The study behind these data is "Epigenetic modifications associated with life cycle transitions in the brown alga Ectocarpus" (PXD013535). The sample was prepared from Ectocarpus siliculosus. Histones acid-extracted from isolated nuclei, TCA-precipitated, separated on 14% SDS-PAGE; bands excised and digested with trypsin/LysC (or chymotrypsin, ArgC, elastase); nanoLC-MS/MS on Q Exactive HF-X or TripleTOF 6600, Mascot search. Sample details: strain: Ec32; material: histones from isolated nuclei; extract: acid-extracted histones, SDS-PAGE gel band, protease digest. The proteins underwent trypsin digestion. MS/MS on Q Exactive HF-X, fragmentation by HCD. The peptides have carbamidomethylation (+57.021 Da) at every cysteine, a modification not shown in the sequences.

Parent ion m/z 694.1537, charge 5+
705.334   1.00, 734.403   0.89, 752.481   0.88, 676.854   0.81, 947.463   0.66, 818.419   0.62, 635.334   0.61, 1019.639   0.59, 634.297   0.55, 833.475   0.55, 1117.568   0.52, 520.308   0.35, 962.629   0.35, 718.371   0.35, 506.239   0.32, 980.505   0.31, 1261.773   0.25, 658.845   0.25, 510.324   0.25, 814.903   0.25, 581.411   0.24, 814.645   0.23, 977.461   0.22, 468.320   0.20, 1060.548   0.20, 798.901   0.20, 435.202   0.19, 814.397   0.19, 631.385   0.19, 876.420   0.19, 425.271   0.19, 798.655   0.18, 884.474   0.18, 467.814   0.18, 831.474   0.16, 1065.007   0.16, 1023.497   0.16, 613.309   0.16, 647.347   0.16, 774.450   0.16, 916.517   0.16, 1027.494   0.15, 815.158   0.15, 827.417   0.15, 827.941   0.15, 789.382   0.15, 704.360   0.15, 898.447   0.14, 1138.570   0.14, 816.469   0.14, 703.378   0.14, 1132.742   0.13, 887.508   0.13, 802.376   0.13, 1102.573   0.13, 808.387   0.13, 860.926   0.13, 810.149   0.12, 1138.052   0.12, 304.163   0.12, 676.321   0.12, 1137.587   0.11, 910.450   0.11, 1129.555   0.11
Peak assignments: y5 520.308, y6 635.334, y7 734.403, y8 833.475, y9 980.505, y16++ 860.926, y17++ 910.450, b21++ 1129.555
Shortlist: {"VINDNFGIKEALMTTVHAMTATQM(+15.99)VVDGTSKK": 0.80, "VINDNFGIKEALMTTVHAM(+15.99)TATQMVVDGTSKK": 0.05}
The peaks do not settle the modification site.
From protein: Glyceraldehyde-3-phosphate dehydrogenase (GAP, D7FSU9); Residues: 205-236